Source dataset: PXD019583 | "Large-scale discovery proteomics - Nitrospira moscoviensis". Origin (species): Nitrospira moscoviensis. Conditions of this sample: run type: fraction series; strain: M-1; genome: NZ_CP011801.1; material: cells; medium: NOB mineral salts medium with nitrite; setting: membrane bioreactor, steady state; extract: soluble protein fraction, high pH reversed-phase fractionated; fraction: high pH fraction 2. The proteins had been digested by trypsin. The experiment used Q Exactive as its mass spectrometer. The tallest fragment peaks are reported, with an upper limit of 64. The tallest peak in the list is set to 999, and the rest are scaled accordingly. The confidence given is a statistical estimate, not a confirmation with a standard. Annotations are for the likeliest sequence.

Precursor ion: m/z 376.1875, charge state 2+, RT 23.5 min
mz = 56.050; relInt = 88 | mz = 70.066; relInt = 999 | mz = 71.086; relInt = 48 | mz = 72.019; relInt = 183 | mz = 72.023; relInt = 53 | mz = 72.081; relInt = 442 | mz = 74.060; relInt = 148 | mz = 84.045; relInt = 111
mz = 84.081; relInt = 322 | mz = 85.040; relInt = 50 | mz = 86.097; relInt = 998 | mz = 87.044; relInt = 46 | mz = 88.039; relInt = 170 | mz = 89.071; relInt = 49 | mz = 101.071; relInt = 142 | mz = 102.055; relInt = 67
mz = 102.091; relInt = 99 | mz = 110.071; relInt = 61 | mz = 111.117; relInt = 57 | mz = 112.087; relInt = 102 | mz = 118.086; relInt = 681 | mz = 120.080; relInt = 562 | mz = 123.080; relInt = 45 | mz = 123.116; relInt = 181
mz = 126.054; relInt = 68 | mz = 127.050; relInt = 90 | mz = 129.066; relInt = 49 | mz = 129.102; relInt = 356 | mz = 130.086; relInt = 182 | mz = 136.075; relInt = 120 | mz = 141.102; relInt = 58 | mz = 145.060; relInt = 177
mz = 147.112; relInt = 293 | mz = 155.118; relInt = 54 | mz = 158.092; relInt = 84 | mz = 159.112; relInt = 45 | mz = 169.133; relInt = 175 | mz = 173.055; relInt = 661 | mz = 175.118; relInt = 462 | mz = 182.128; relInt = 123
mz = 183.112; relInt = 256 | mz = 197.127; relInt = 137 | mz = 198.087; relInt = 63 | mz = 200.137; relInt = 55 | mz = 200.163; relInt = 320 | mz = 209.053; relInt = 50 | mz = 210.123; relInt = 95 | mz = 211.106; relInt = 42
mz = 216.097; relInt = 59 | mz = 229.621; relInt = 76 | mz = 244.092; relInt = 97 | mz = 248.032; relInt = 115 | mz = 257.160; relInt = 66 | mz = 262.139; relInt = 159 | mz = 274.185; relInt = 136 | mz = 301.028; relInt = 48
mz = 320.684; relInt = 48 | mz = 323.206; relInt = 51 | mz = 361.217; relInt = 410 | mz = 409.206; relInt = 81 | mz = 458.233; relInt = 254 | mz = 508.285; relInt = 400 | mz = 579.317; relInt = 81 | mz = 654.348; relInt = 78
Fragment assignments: 175.118 y1 +R | 274.185 y2 +V | 361.217 y3 +S | 508.285 y4 +F | 579.317 y5 +A | 173.055 b2 +DG | 244.092 b3 +A | 158.092 y1-NH3 | 257.160 y2-NH3 | 88.039 a1 | 145.060 a2 | 216.097 a3 | 72.081 imm V | 112.087 imm R-NH3 | 120.080 imm F
Candidate: DGAFSVR (99%)
Mods: none
Formula: C32H50N10O11
Calculated mass: 750.3661 Da
Error: -7.5 ppm
Intensity explained: 33%
Bonds covered: 5 of 6
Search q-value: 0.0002
Protein match: HEAT repeat domain-containing protein (NITMOv2_3656, A0A0K2GGG0)
Species: Nitrospira moscoviensis